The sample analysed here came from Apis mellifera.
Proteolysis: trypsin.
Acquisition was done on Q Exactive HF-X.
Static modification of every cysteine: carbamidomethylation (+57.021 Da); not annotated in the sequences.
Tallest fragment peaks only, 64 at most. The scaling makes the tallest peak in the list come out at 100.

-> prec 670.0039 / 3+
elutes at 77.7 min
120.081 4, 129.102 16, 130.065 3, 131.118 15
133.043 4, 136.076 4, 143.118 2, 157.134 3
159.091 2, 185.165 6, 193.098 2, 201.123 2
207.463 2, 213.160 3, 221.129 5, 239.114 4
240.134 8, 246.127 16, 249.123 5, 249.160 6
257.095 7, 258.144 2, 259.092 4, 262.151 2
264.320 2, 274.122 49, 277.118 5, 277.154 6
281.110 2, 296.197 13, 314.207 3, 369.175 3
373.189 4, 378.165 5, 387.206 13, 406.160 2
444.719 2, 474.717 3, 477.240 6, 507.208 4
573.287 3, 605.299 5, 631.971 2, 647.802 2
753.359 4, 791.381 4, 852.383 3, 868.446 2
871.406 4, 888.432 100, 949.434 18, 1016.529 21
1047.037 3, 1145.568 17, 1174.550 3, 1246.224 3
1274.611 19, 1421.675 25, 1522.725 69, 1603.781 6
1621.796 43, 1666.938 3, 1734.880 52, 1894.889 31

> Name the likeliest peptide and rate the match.
ICLVTFEEKPWQQSSR
Reliability: 99%

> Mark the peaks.
888.432 y_7 | 1522.725 y_12 | 1734.880 y_14 | 274.122 b_2 | 1621.796 y_13 | 1421.675 y_11 | 1016.529 y_8 | 1274.611 y_10 | 1145.568 y_9 | 246.127 a_2 | 387.206 b_3 | 296.197 LVT-H2O internal | 240.134 EK-H2O internal | 1603.781 y_13-H2O | 185.165 LV-CO internal | 477.240 y_4 | 221.129 TF-CO internal | 605.299 y_5 | 249.123 TF internal | 277.118 FE internal | 378.165 TFE internal | 120.081 imm F | 507.208 TFEE internal | 259.092 EE internal | 373.189 CLV internal | 791.381 y_6 | 753.359 y_12-NH3++ | 871.406 y_7-NH3 | 133.043 imm C(cam) | 573.287 y_9++ | 314.207 LVT internal | 213.160 LV internal | 262.151 y_2 | 159.091 imm W | 258.144 EK internal | 406.160 FEE internal | 201.123 VT internal | 444.719 y_7++